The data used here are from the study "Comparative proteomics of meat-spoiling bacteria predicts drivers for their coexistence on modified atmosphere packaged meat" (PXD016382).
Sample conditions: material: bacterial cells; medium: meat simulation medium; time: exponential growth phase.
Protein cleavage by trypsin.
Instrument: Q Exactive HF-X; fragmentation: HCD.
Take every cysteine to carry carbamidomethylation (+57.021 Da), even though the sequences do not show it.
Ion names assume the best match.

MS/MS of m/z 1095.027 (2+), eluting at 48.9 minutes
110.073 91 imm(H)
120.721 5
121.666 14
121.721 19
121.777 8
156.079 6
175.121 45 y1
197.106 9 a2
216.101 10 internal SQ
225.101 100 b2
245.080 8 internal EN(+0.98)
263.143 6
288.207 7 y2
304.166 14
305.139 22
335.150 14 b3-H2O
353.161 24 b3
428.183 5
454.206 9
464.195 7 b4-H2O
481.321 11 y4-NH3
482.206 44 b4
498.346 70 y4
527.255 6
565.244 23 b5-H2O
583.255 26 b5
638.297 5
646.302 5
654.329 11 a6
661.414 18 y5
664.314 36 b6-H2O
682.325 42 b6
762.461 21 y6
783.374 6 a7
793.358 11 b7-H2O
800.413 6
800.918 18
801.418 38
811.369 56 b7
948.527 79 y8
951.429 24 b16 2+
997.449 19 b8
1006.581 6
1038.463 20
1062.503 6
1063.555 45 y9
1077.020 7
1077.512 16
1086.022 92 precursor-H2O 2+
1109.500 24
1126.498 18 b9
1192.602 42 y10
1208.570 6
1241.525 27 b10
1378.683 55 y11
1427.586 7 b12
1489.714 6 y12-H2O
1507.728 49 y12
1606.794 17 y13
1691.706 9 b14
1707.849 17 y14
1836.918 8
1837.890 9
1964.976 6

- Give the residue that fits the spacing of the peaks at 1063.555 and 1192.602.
  Subtraction gives 129.047, which matches the residue mass of glutamate (E) (129.043).

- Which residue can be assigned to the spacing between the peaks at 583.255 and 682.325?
  It works out to 99.070, which fits valine (V) (residue mass 99.068).

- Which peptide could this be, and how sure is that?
  1) HSQETVEWEN(+0.98)GETYPLIR: near certain

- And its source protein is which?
  Large ribosomal subunit protein bL31B (rpmE2, A0A2R7ZVL2, Carnobacterium divergens), residues 30 to 47.

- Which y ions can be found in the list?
  y1, y2, y4, y5, y6, y8, y9, y10, y11, y12, y13 and y14.

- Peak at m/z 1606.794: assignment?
  mz=1606.794; ion=y13; description=the last 13 residues (VEWENGETYPLIR), charge 1+